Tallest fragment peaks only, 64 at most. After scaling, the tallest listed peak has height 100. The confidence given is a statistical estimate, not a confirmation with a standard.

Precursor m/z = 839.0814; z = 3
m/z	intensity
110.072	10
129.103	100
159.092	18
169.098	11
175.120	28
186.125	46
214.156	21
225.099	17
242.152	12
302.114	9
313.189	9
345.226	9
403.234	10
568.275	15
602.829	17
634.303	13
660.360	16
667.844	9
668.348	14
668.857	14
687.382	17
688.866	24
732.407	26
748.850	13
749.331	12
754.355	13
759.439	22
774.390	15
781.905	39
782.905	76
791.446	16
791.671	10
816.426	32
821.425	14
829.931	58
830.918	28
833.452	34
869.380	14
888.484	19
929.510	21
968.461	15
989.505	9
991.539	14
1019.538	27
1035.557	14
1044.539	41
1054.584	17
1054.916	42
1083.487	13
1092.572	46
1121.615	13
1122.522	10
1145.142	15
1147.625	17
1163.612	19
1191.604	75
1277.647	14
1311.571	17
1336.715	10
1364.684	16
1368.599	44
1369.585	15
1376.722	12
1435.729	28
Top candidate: RFTEVVTWKGPMDVDYMDAVR
Estimated confidence: 0.99
Modified residues: none | Elemental formula: C112H171N29O33S2 | Monoisotopic mass: 2514.2036 Da | Error: +7.5 ppm | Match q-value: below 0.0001 | Source protein: Aldehyde:ferredoxin oxidoreductase, tungsten-containing, putative (DVU_0687, Q72E91) | Species: Nitratidesulfovibrio vulgaris | Residues whose order the peaks leave open: R1-V6, P11-M12, Y16-D18, A19-V20
Marked peaks: immonium W = 159.092, y1 = 175.120, y3 = 345.226, b10²⁺ = 602.829, b6 = 732.407, y13²⁺ = 748.850, y6 = 754.355, b13²⁺ = 774.390, b7-NH3 = 816.426, b7 = 833.452, y7 = 869.380, y8 = 968.461, a8 = 991.539, b8 = 1019.538, y9 = 1083.487, b9 = 1147.625, y11 = 1311.571, y12 = 1368.599
Likely interfering peptide: QIASNAGFEGSIVVER (2+), giving b2 = 242.152, b3 = 313.189, y3 = 403.234, y7 = 759.439, y8 = 888.484, y9 = 1035.557, y10 = 1092.572, y11 = 1163.612, y12 = 1277.647, y13 = 1364.684, y14 = 1435.729

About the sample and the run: The study's record names Nitratidesulfovibrio vulgaris str. Hildenborough and Methanococcus maripaludis S2. Recorded for this sample: material: whole cells; medium: CCMA medium, anaerobic, 37 °C; time: stationary phase. The digestion used trypsin. Spectra were acquired by HCD fragmentation; the instrument was Orbitrap Exploris 480.